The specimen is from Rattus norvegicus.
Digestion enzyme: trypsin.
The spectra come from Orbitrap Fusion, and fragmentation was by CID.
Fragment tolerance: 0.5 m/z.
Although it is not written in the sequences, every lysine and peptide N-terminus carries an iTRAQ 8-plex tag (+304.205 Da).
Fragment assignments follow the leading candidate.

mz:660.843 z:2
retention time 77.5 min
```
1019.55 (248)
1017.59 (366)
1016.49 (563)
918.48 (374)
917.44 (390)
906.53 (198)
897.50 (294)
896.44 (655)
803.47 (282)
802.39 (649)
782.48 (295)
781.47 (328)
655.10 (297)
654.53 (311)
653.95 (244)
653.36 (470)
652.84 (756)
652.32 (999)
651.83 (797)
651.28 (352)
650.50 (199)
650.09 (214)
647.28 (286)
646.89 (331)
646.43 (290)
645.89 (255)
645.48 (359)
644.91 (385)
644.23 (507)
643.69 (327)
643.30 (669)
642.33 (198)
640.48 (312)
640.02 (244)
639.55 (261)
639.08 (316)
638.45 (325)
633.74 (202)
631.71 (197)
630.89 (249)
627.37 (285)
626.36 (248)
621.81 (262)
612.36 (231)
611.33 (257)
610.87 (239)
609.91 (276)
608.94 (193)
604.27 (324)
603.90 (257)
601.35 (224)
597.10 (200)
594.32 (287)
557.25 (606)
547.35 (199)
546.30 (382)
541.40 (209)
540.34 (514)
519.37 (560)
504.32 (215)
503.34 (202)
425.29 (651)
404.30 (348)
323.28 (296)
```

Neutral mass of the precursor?
1319.671 Da = 2 × (m/z − 1.00728).

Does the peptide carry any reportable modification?
Nope.

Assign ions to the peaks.
425.29 is y3 +IHR, 540.34 is y4 +D, 802.39 is y6 +FD, 917.44 is y7 +D, 404.30 is b1 +V, 519.37 is b2 +D, 781.47 is b4 +FD, 896.44 is b5 +D, 638.45 is a3, 651.83 is precursor-18^2, 541.40 is y4 M+1, 803.47 is y6 M+1, 897.50 is b5 M+1

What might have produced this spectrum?
VDFDDIHR
Probability: 0.95
Lower-ranked matches: n/a

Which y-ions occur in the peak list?
y3, y4, y6 and y7.

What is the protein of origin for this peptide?
Troponin T, slow skeletal muscle (Tnnt1, Q7TNB2), residues 60 to 67; number of other genes with the same peptide: 1.

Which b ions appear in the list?
b1, b2, b4 and b5.